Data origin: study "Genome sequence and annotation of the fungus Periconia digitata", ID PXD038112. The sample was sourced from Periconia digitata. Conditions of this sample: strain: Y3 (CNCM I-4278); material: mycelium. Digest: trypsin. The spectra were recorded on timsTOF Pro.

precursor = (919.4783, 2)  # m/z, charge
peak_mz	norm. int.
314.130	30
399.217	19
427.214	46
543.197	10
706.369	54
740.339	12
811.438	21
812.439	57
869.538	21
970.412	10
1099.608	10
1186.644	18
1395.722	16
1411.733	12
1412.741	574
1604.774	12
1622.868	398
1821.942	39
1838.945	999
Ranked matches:
  SEPIPESNDGPVTVVVAK (fairly confident)
Formula: C80H132N20O29 | Matched intensity: 9% | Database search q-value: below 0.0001 | Organism: Periconia digitata | Precursor neutral mass: 1836.942 Da
Peaks accounted for: b3 314.130, a4 399.217, b4 427.214, y14++ 706.369, b7 740.339, y16++ 811.438, y9 869.538, y14 1411.733